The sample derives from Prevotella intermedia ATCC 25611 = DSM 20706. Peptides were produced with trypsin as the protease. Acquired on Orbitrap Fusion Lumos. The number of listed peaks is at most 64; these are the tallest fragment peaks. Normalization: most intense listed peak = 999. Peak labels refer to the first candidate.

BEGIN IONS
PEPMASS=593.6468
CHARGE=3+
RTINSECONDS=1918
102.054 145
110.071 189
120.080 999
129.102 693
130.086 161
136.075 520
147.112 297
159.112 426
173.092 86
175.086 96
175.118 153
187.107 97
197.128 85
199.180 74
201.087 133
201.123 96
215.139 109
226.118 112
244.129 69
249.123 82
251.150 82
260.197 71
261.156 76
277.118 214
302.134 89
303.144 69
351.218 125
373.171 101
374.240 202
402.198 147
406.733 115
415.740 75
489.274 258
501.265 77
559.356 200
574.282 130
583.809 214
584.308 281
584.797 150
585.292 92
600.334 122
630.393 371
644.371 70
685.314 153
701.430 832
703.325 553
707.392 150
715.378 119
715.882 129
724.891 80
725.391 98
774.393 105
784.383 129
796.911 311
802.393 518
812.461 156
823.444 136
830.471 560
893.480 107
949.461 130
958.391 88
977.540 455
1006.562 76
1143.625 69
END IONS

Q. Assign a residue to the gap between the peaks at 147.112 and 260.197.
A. The residue matching the gap of 113.085 is leucine or isoleucine (L/I), residue mass 113.084.

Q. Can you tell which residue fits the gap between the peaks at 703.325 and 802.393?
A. The interval measures 99.068 and matches valine (V), residue mass 99.068.

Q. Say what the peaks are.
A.
102.054,immonium E
120.080,immonium F
129.102,y1-18
130.086,y1-17
147.112,y1
173.092,AT internal
201.087,AE internal
244.129,DK internal
249.123,FE-28 internal
260.197,y2
277.118,FE internal
302.134,TAE internal
351.218,y6^2
373.171,ATAE internal
374.240,y3
402.198,b4
406.733,y7-18^2
415.740,y7^2
489.274,y8^2
559.356,y4
574.282,b6
630.393,y5
685.314,b7-18
701.430,y6
703.325,b7
715.882,y13-18^2
724.891,y13^2
725.391,y13^2+i
784.383,b8-18
802.393,b8
812.461,y7-18
830.471,y7
949.461,b9
977.540,y8

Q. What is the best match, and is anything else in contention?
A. SDKATAEVFEAAK(cam)NLK
Reliability: high, 90%

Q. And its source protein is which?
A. 3-phosphoglycerate dehydrogenase (CTM58_04520, A0A2M8TU09), residues 56 to 71; it is shared, with other genes numbering 3.

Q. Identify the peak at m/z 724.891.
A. m/z 724.891 is labelled y13^2, which refers to the last 13 residues (ATAEVFEAAKNLK), charge 2+.